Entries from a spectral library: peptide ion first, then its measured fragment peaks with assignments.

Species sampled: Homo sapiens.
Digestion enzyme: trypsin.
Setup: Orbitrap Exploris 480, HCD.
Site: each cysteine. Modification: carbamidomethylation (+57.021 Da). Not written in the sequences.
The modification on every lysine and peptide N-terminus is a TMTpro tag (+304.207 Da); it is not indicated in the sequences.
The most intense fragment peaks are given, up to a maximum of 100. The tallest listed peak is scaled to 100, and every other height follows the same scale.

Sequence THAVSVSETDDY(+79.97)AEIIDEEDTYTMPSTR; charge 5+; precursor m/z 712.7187
102.0548;18(Imm-E)  104.0528;8(Imm-M)  114.1276;6  136.0755;42(Imm-Y)  142.0861;4  157.0969;4  175.1187;7(y1)  199.0710;3(internal SE-H2O)  199.1803;4  201.0867;12(internal AE)
205.1003;5  216.0418;53(Imm-Y(ph))  217.0817;12(internal SE)  227.0660;4(internal DE-H2O)  229.1181;5(internal ID)  230.6291;15(y4++)  237.1231;4  243.1337;4(internal EI)  245.0765;15(internal DE)  272.1638;7(b2++)
276.1665;4(y2)  307.6817;11(b3++)  357.2167;7(b4++)  358.1608;3(internal IDE)  359.0639;6(internal DY(+79.97))  363.1984;5(y3)  374.1193;6(internal DEE)  391.7276;9(b5-H2O++)  392.2292;9(b5-H2O++ iso1)  400.7347;8(b5++)
406.2610;3(b1)  441.2631;9(b6-H2O++)  443.2248;10(y4-NH3)  450.2672;3(b6++)  450.7684;3(b6++ iso1)  451.3198;8  460.2510;100(y4)  474.0899;5(internal DDY(+79.97))  484.7779;4(b7-H2O++)  485.2767;4(b7-H2O++ iso1)
493.7831;8(b7++)  542.5777;3  543.3208;6(b2)  549.2987;12(b8-H2O++)  558.3046;4(b8++)  559.1432;3(internal DY(+79.97)AE)  564.5843;4  575.1382;4(internal TDDY(+79.97))  586.3628;4(a3)  591.1968;3
591.2917;30(y5)  600.3253;4  602.2294;4  608.8284;4(b9++)  614.3572;17(b3)  624.7244;9  632.2800;3  666.3414;10(b10++)  685.2680;4  685.4318;5
691.6876;3  692.3389;39(y6)  692.3572;4  714.4305;7  714.8494;6(b11-H2O++)  723.8551;38(b11++)  757.2078;3  773.2021;4  775.2193;5  800.4586;5(b5)
836.3651;9(b12-H2O++)  837.3918;4(y7-H2O)  844.8684;4  845.3691;31(b12++)  855.4019;15(y7)  880.8875;13(b13++)  881.3889;18(b13++ iso1)  881.5153;7(b6-H2O)  899.5259;11(b6)  901.5322;3
931.4124;5  936.4037;5(b14-H2O++)  936.9050;7(b14-H2O++ iso1)  938.4393;3(y8-H2O)  945.4091;30(b14++)  956.4506;5(y8)  957.4522;6(y8 iso1)  993.4489;4  1001.9506;3(b15++)  1002.4552;5(b15++ iso1)
1053.4655;4(y9-H2O)  1071.4768;4(y9)  1072.4812;5(y9 iso1)  1115.6035;4(b8)  1116.5089;5  1182.5078;4(y10-H2O)  1444.5872;5(y12)  2596.2991;3  3218.7488;3  3453.2339;3
Posterior probability: 0.99

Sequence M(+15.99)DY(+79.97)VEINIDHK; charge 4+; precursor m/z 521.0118
102.0550;4(Imm-E)  103.0754;3  110.0713;11(Imm-H)  114.1277;7  118.0651;6  120.0808;2  136.0757;7(Imm-Y)  142.0863;4  147.1016;2  149.0449;6
155.0104;4  158.1177;2  167.0554;10  169.0522;2  180.6320;6  197.1283;3  200.1394;4  201.1234;4  203.1427;2  215.1390;7
216.0420;100(Imm-Y(ph))  222.0876;2  223.0637;4  225.1234;4  226.6285;6  228.1344;7  229.1183;7  238.1455;4  239.0952;2  243.1337;3
252.1429;3  253.0931;2  281.0513;5  283.0482;4  284.1423;2  294.6931;15(y2++)  299.0618;24  300.0610;6  301.0584;16  305.2144;15(whole tag)
313.0585;4  315.1107;4  331.0692;7  334.6884;2  339.1664;9(internal EIN-H2O)  343.1609;3(internal NID)  343.2010;2(y3-H2O++)  346.9737;4  350.6548;10  352.2065;13(y3++)
357.1770;6(internal EIN)  357.1991;2  359.0284;2  359.0641;7  359.6604;5  360.0282;2  360.2569;3  361.0254;3  364.6529;2  373.6581;3
382.6542;4  388.2518;7  388.2881;5  391.6596;4  395.1002;3  405.2781;2  405.6568;2  408.7489;8(y4++)  413.7408;2  417.0339;5
424.2553;3(a1)  432.1886;2  442.2737;3  451.3201;23(y1)  452.2500;19(b1)  457.2566;3(y5-NH3++)  458.0323;2  465.7698;17(y5++)  503.2786;20(b2-CH4SO)  566.2736;3
567.2768;51(b2)  568.8232;2  577.8284;18(y7-H2O++)  586.8336;17(y7++)  588.3790;18(y2)  618.3569;3  636.3675;9(y8++)  685.3960;2(y3-H2O)  703.4060;22(y3)  713.3902;2
718.3140;2  722.3474;2  746.3082;8(b3-CH4SO)  810.3062;19(b3)  816.4898;3(y4)  930.5331;2(y5)  974.4185;3(b5-CH4SO)  998.5226;2  1015.5366;2  1038.4166;2(b5)
Posterior probability: 0.99

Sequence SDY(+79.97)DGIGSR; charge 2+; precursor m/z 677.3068
100.1117;12  105.1795;6  109.0282;8  110.0961;10  111.0438;10  112.0865;7(Imm-R-NH3)  113.1195;8  114.1274;24  118.5801;6  124.1117;7
136.0613;30  140.1066;20  141.0541;8  142.0859;17  143.1539;14  147.1012;18  150.2683;7  152.0561;11  152.1541;6  155.0100;7
158.0920;10(y1-NH3)  162.9807;6  169.7822;7  171.1010;10  175.1185;18(y1)  175.5908;7  179.0478;9  186.4381;7  190.5816;7  198.5985;6
200.0641;6  218.5116;7  223.8054;6  226.0571;6  231.9890;6  233.1795;7  238.7851;7  262.1504;14(y2)  272.1851;8  277.9383;6
302.1454;10(y3-NH3)  305.2134;6(whole tag)  319.1719;29(y3)  330.1592;9  331.1071;7  331.6414;7  362.0650;7  387.0503;18  402.4276;6  407.1384;11
409.5024;7  428.6448;7  433.1534;40  451.1643;22  477.1181;12  478.7238;6  489.2011;7  489.2767;100(y5)  491.6829;7  507.2720;15(b2)
523.2214;8  531.1445;11  545.2278;10  549.1559;7  551.1547;8  563.2380;8  569.2899;7  575.1544;11  579.2478;48  584.0630;6
587.1715;20  594.9504;6  605.1672;9  605.1817;22  605.2481;7  607.1808;7  609.2844;11  628.3143;14(parent-H3PO4++)  637.3200;61  659.1199;10
659.2136;14  659.2296;10  668.2976;24(parent-H2O++)  672.1503;7  672.1689;7  727.0472;7  749.3559;8  847.3315;18(y7)  856.2407;7  865.3290;20(b4)
912.5048;7  922.3516;25(b5)  1111.4995;9  1112.4966;11  1113.4973;11  1174.4432;8  1175.4359;14  1191.4653;27  1193.4628;41  1196.4706;22
Posterior probability: 0.99

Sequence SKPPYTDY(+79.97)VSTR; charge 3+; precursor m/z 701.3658
110.0966;8  112.0870;7(Imm-R-NH3)  112.1122;7  114.1279;30  116.0708;6  136.0620;9  140.1072;8  142.0865;10  147.1019;18  158.1178;8
173.1499;6  175.1193;44(y1)  188.0921;6  189.0873;6  216.0425;12(Imm-Y(ph))  226.2822;6  230.1706;20  233.1807;20  259.1405;8(y2-NH3)  276.1670;12(y2)
304.2123;7  305.2153;21(whole tag)  363.1994;15(y3)  388.2885;8  392.2470;20(b1)  398.7810;12  412.7784;35(b2++)  433.1767;11  461.3051;7(b3++)  489.2034;9
507.2137;9  545.2299;5  549.3149;8  551.2817;6  577.3652;8  591.3638;11(b5++)  625.3316;8  639.7747;6(y10++)  663.4141;17  668.4301;8
668.7087;11(parent-H3PO4+++)  669.4339;8  670.4308;12  674.7117;46  679.3459;6  680.0151;23  686.6917;6  689.6942;7  695.3644;31(parent-H2O+++)  699.4012;31(b7++)
705.2984;46(y5)  743.8620;5  820.3249;11(y6)  820.9186;9(b8++)  824.5499;5(b2)  855.9270;12(y11++)  899.4416;11  903.4294;6  921.3734;17(y7)  921.9924;14
924.9978;7  930.9952;23  933.5014;7  934.0045;11  934.5049;18  935.4600;8  936.9642;12  938.9545;9  941.4580;12  956.4673;7
961.9713;14  962.4675;19  964.9803;12  965.4808;16  970.4836;23  970.9793;66  973.4869;8  973.9874;39  974.4872;55  985.4751;8
1084.4363;14(y8)  1163.4766;5(y9-H2O)  1180.5667;16  1181.4895;24(y9)  1198.5757;17  1237.6566;5  1243.6731;6  1260.5323;12(y10-H2O)  1278.5432;100(y10)  1682.8334;6
1683.8309;7  1695.8684;7  1699.8474;7  1763.7949;6  1775.8271;5  1779.8143;14  1781.8096;18  1789.8464;6  1791.8522;13  1793.8489;9
Posterior probability: 0.99

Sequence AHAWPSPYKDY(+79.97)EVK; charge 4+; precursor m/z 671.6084
110.0713;36(Imm-H)  110.0964;4  114.1277;19  136.0758;7(Imm-Y)  140.1069;5  142.0863;9  142.1227;4  143.1543;4  157.0971;15(internal PS-CO)  159.0917;93(Imm-W)
167.0815;7(internal PS-H2O)  185.0920;5(internal PS)  185.1648;5  197.1074;4  216.0421;21(Imm-Y(ph))  226.2817;5  230.1667;14  230.1698;14  232.1771;7  233.1286;4
243.1615;26  257.1589;100(b2++)  257.1631;5  278.6801;10  279.7002;14  292.6776;46(b3++)  305.2146;18(whole tag)  315.0743;6  347.2163;4  348.2569;9(a1)
351.7147;4  358.2193;10  363.7226;6  371.1718;5(internal WPS)  371.7198;22  376.2518;38(b1)  385.7173;24(b4++)  388.2881;17  392.7299;21  401.7356;6
402.1062;4  404.7302;7  428.2486;14  434.2438;5(b5++)  437.2542;4  444.1172;5  451.3201;59(y1)  461.3047;5  485.3170;5(a2)  513.3107;58(b2)
547.7234;26  549.7640;5  550.3887;17(y2)  556.3530;17(a3)  558.3937;8  558.7686;8  564.4041;44  577.3072;13(y8+++)  577.6416;22(y8+++ iso1)  583.2103;5
583.2250;9  584.3478;85(b3)  586.3883;17  605.2409;4  606.3181;5(y9+++)  623.2903;7  638.6689;7(y10+++)  641.3691;6  663.4731;10  679.4313;10(y3)
693.4261;6(internal PYK)  715.4310;22  735.3990;9(y6++)  742.4326;14(a4)  770.4277;17(b4)  774.4691;5  777.4476;6  788.3981;4  792.5145;9  802.4628;8
808.4528;6(internal PYKD)  816.9307;8(y7++)  816.9698;8  825.4748;8  842.4928;6  843.7704;4  859.9830;4  865.4568;28(y8++)  873.5008;9  880.4426;5
888.4197;4  908.9730;11(y9++)  909.0139;5  918.0188;5  922.4615;10(y4)  957.4976;13(y10++)  958.0002;21(y10++ iso1)  1037.4882;9(y5)  1574.7914;5  1758.8737;4
Posterior probability: 0.98

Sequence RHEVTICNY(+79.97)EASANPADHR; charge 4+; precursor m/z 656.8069
102.0546;22(Imm-E)  107.4719;4  109.0280;5  110.0709;15(Imm-H)  110.0960;7  114.1273;25  136.0613;6  136.0753;5(Imm-Y)  140.1065;5  142.0857;16
143.1539;7  147.1011;13  158.1170;4  159.0647;4  159.0760;11(internal AS)  169.0966;9(internal PA)  175.1184;26(y1)  192.3536;4  216.0413;48(Imm-Y(ph))  226.7354;5
230.1697;5  237.1503;4  295.1506;9(y2-NH3)  298.1498;25(y5++)  312.1768;100(y2)  313.1743;6  338.1451;11  358.0789;5(internal NY(+79.97))  364.2109;7(b3++)  370.8846;4
373.0784;5(internal Y(+79.97)E)  385.0510;6  409.2260;5  427.2034;12(y3)  433.1739;5  434.2069;5(y8++)  456.0621;4  463.9731;5  464.2682;19(b5++)  489.2012;6
496.3472;10  496.7126;5  498.2411;5(y4)  506.8131;9  511.8055;11(b6-H2O++)  514.2332;4  518.1085;5(internal CNY(+79.97))  519.9099;41(b9+++)  520.8104;41(b6++)  528.8430;5
529.3235;7  555.3211;16  561.1378;5  563.2370;7  565.5930;5  577.2834;5(y5-H2O)  578.2664;9(y5-NH3)  579.4794;4  582.2086;4  583.2006;5
586.8290;10  595.2929;55(y5)  600.8257;42(b7++)  603.5594;4  634.2479;4  639.3309;6  643.8503;8  648.1557;5  692.3077;5(y6-NH3)  709.3345;18(y6)
715.7123;6  720.3040;4  722.3592;5  727.4148;9(b3)  743.3207;5  754.5492;5  763.3453;6(y7-NH3)  773.4069;5  779.3607;35(b9++)  781.3751;10
827.4877;6  829.8832;5  843.8824;52(b10++)  867.4040;24(y8)  879.3999;10(b11++)  893.0214;4  905.4045;4  913.9114;15(b12-H2O++)  914.4136;19(b12-H2O++ iso1)  927.5313;4(b5)
938.4404;10(y9)  949.4286;6(b13-H2O++)  1040.6132;5(b6)  1067.4830;7(y10)  1118.9647;4  1163.6841;4  1577.7767;5  1724.5549;5  2182.7759;4  2340.5596;5
Posterior probability: 0.99